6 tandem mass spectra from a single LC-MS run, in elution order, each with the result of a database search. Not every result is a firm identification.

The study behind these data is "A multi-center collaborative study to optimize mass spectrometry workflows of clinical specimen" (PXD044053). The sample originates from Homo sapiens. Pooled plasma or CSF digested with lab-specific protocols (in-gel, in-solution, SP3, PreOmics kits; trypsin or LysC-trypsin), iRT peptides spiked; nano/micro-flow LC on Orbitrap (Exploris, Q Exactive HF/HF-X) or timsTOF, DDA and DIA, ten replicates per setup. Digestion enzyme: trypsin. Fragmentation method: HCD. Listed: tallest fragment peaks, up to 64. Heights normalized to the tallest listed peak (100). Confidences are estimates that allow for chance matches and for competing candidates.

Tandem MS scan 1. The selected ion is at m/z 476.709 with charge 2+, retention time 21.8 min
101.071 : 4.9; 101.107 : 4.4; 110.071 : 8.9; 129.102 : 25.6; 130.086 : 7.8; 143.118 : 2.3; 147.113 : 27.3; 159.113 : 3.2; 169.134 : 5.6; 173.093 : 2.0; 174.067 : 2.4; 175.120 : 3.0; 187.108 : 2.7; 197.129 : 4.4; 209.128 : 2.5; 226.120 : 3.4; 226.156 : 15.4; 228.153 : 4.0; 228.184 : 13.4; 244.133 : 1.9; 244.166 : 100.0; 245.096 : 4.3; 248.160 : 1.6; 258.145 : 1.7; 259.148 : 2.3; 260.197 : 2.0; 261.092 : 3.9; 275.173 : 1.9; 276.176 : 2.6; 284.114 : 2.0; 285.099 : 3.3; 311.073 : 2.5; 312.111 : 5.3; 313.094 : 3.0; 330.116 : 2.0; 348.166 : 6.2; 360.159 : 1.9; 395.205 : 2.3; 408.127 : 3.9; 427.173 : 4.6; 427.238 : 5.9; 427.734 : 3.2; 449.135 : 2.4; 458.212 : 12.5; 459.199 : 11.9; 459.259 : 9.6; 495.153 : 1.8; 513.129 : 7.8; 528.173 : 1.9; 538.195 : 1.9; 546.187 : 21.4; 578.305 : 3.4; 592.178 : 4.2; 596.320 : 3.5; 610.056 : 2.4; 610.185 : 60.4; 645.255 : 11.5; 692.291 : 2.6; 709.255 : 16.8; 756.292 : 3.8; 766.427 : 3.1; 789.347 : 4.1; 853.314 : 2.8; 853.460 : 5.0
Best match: VPM(diox)M(ox)SDPK, fairly high
Peak identities:
| m/z | ion |
|---|---|
| 147.11 | y1 |
| 244.17 | y2 |
| 756.29 | y6 |
| 427.17 | y7^2 |
| 197.13 | b2 |
| 360.16 | b3 |
| 709.26 | b6 |
| 129.10 | y1-H2O |
| 130.09 | y1-NH3 |
| 226.16 | y2-H2O |
| 692.29 | y6-CH4SO |
| 789.35 | y7-CH4SO |
| 645.26 | b6-CH4SO |
| 169.13 | a2 |
| 408.13 | PM(diox)M(ox) internal |
| 513.13 | M(diox)M(ox)SD internal |
| 610.19 | PM(diox)M(ox)SD internal |
| 101.11 | K immonium |

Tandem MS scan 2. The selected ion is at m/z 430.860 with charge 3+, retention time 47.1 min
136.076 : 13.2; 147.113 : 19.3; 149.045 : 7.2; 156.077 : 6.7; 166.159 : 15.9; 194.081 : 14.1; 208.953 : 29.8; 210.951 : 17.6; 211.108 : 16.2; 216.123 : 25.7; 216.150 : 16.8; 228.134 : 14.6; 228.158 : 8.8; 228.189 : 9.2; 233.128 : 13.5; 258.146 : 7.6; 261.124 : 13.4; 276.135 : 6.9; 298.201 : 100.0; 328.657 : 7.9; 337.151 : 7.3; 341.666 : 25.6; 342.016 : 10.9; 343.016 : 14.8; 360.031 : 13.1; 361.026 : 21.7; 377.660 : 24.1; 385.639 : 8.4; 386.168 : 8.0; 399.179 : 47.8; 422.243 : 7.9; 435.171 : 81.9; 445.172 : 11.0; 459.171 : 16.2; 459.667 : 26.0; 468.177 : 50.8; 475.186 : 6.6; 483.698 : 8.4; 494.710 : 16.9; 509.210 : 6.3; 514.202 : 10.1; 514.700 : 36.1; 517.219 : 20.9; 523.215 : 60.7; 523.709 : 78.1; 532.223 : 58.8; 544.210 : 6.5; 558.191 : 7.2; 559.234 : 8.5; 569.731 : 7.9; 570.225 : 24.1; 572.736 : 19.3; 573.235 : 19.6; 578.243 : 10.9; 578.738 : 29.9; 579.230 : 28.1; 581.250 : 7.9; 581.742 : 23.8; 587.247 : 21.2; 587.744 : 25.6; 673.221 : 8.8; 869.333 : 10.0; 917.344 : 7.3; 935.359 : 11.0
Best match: VQPYLDDFQK and a calcium ion in place of two protons (+37.947 Da), position not fixed by the fragments, very low
Peak identities:
| m/z | ion |
|---|---|
| 147.11 | y1 |
| 422.24 | y3 |
| 483.70 | y7^2 |
| 532.22 | y8^2 |
| 228.13 | b2 |
| 869.33 | b7 |
| 258.15 | y2-NH3 |
| 558.19 | y4-NH3 |
| 475.19 | y7-NH3^2 |
| 523.22 | y8-H2O^2 |
| 523.71 | y8-NH3^2 |
| 587.25 | y9-H2O^2 |
| 587.74 | y9-NH3^2 |
| 211.11 | b2-NH3 |
| 136.08 | Y immonium |

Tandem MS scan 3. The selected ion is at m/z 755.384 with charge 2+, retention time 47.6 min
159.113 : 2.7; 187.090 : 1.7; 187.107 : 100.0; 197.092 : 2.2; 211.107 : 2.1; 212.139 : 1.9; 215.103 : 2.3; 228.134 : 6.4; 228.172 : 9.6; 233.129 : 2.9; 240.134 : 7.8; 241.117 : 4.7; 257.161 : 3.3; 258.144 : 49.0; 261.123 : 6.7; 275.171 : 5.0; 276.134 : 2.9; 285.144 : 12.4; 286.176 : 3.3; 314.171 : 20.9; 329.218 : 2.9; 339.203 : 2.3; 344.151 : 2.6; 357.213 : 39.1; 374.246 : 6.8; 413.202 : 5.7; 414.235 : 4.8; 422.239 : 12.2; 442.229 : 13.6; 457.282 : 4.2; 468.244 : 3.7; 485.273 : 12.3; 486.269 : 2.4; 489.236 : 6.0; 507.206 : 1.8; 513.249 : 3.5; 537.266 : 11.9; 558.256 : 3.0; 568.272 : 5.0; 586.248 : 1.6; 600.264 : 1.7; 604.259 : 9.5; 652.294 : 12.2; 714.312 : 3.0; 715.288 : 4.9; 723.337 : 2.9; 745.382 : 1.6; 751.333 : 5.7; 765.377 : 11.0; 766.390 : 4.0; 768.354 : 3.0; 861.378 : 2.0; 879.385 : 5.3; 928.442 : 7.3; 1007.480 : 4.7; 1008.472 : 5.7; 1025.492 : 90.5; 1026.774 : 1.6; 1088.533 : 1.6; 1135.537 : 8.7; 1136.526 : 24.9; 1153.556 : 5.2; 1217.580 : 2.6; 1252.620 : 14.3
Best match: AK(cm)VQPYLDDFQK, medium
Peak identities:
| m/z | ion |
|---|---|
| 275.17 | y2 |
| 422.24 | y3 |
| 537.27 | y4 |
| 652.29 | y5 |
| 765.38 | y6 |
| 928.44 | y7 |
| 1025.49 | y8 |
| 513.25 | y8^2 |
| 1153.56 | y9 |
| 1252.62 | y10 |
| 258.14 | b2 |
| 357.21 | b3 |
| 485.27 | b4 |
| 745.38 | b6 |
| 1088.53 | b9 |
| 257.16 | y2-H2O |
| 1007.48 | y8-H2O |
| 1008.47 | y8-NH3 |
| 1135.54 | y9-H2O |
| 1136.53 | y9-NH3 |
| 568.27 | y9-H2O^2 |
| 240.13 | b2-H2O |
| 241.12 | b2-NH3 |
| 339.20 | b3-H2O |
| 468.24 | b4-NH3 |
| 1217.58 | b10-H2O |
| 329.22 | a3 |
| 228.13 | VQ internal |
| 233.13 | PY-CO internal |
| 261.12 | PY internal |
| 276.13 | FQ internal |
| 286.18 | K(cm)V internal |
| 414.24 | K(cm)VQ internal |
| 489.24 | PYLD internal |
| 507.21 | YLDD internal |
| 604.26 | PYLDD internal |
| 751.33 | PYLDDF internal |

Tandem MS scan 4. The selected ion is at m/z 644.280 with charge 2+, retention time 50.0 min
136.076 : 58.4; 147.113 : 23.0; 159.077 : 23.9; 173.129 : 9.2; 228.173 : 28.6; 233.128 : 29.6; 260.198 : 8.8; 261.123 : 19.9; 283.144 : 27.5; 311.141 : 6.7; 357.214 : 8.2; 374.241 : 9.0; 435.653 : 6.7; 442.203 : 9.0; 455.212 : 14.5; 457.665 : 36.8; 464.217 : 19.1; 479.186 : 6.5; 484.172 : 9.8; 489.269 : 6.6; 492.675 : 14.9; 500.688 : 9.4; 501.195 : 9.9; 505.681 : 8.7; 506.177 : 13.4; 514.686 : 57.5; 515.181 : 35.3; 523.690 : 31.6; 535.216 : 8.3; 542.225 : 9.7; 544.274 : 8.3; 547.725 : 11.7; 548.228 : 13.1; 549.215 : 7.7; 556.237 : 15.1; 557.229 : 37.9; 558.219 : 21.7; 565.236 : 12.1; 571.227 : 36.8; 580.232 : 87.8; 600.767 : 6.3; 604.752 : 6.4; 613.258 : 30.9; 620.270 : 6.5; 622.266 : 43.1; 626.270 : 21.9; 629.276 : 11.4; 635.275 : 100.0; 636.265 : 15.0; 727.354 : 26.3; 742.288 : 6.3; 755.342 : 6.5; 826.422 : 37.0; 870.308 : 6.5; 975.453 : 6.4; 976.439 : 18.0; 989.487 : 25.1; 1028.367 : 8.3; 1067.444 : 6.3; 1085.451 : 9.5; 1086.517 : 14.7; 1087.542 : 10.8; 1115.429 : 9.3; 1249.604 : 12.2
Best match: SASDLTWDNLK + a calcium ion in place of two protons (+37.947 Da) (site open), medium
Peak identities:
| m/z | ion |
|---|---|
| 147.11 | y1 |
| 260.20 | y2 |
| 374.24 | y3 |
| 489.27 | y4 |
| 600.77 | y10^2 |
| 159.08 | b2 |
| 1028.37 | b9 |
| 357.21 | y3-NH3 |
| 556.24 | y9-H2O^2 |
| 635.28 | precursor-H2O^2 |

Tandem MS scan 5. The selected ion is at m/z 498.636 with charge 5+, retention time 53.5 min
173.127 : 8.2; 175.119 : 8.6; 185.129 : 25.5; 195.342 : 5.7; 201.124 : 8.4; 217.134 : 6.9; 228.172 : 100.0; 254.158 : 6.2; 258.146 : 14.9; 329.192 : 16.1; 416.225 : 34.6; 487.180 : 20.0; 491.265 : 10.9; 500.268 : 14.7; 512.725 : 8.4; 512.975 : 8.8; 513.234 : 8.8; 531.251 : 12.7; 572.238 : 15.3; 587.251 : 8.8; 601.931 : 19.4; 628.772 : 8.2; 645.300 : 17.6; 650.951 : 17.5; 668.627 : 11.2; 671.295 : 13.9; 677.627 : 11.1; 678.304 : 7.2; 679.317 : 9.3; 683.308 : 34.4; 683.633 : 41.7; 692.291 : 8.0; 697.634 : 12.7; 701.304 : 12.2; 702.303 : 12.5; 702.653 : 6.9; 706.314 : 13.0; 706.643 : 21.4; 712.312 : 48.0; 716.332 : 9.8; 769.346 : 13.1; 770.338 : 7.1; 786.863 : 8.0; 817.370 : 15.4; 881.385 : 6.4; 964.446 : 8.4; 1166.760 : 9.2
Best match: ALGISPFHEHAEVVFTANDSGPR, carrying a calcium ion in place of two protons (+37.947 Da) at an undetermined site, fairly high
Peak identities:
| m/z | ion |
|---|---|
| 175.12 | y1 |
| 329.19 | y3 |
| 416.23 | y4 |
| 531.25 | y5 |
| 645.30 | y6 |
| 716.33 | y7 |
| 817.37 | y8 |
| 964.45 | y9 |
| 769.35 | y14^2 |
| 513.23 | y14^3 |
| 601.93 | y16^3 |
| 650.95 | y17^3 |
| 683.31 | y18^3 |
| 712.31 | y19^3 |
| 185.13 | b2 |
| 692.29 | y13-NH3^2 |
| 258.15 | GIS internal |

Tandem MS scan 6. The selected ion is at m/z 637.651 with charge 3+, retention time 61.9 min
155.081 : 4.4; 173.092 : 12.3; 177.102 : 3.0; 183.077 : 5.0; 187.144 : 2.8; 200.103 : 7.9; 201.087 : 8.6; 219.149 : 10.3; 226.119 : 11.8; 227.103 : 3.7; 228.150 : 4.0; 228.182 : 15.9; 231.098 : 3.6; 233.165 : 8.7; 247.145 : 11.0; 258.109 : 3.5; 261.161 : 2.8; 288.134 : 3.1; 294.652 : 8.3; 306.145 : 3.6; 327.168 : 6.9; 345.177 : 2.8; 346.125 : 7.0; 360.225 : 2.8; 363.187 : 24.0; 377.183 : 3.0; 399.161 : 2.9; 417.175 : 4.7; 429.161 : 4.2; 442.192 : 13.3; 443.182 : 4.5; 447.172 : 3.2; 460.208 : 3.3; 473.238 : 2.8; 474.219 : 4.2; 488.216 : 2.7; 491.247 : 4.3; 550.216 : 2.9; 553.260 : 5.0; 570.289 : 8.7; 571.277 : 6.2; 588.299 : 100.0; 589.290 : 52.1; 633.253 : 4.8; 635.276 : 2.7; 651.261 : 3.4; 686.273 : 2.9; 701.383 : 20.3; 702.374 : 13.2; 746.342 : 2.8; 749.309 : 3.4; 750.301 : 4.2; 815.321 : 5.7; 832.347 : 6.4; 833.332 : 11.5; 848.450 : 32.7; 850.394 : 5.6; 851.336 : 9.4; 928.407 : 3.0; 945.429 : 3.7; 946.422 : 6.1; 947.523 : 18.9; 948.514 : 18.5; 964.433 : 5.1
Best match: AQ(deam)GFTEDTIVFLPQTDK, fairly high
Peak identities:
| m/z | ion |
|---|---|
| 363.19 | y3 |
| 491.25 | y4 |
| 588.30 | y5 |
| 294.65 | y5^2 |
| 701.38 | y6 |
| 848.45 | y7 |
| 947.52 | y8 |
| 201.09 | b2 |
| 258.11 | b3 |
| 635.28 | b6 |
| 750.30 | b7 |
| 851.34 | b8 |
| 964.43 | b9 |
| 345.18 | y3-H2O |
| 473.24 | y4-H2O |
| 474.22 | y4-NH3 |
| 570.29 | y5-H2O |
| 571.28 | y5-NH3 |
| 183.08 | b2-H2O |
| 488.22 | b5-H2O |
| 833.33 | b8-H2O |
| 946.42 | b9-H2O |
| 173.09 | a2 |
| 219.15 | VF-CO internal |
| 226.12 | PQ internal |
| 231.10 | TE internal |
| 233.17 | FL-CO internal |
| 247.15 | VF internal |
| 261.16 | FL internal |
| 288.13 | GFT-H2O internal |
| 306.15 | GFT internal |
| 327.17 | PQT internal |
| 346.13 | TED internal |
| 442.19 | PQTD internal |
| 447.17 | TEDT internal |